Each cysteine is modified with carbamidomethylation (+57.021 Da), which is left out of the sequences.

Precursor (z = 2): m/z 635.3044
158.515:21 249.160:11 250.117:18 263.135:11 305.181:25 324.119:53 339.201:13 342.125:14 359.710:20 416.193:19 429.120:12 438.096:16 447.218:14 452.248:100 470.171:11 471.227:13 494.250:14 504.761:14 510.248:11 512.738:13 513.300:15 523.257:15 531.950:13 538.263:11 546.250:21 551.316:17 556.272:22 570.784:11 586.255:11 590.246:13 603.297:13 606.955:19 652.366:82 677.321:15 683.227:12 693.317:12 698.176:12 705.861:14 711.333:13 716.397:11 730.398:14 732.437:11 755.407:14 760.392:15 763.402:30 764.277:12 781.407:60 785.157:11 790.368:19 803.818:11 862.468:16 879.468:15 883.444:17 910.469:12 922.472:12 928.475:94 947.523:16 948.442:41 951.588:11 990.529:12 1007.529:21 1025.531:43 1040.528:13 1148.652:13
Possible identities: {"EDPFETVFSAK": "confident, 99%"}
Precursor mass error: +1.4 ppm
Share of listed intensity explained: 44%
Bonds covered: 8 of 10
Residues whose order the peaks leave open: S9-K11
Ions assigned:
305.181 → y3+
452.248 → y4+
551.316 → y5+
652.366 → y6+
781.407 → y7+
928.475 → y8+
1025.531 → y9+
570.784 → y10++
342.125 → b3+
763.402 → y7-H2O+
910.469 → y8-H2O+
1007.529 → y9-H2O+
504.761 → y9-NH3++
324.119 → b3-H2O+

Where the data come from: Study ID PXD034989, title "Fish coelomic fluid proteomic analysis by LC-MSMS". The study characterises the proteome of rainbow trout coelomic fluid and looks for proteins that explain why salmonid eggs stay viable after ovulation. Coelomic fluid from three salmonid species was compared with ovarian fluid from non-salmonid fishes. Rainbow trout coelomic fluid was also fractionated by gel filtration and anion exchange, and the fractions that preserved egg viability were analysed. Protease used: trypsin. The mass spectrometer was timsTOF Pro.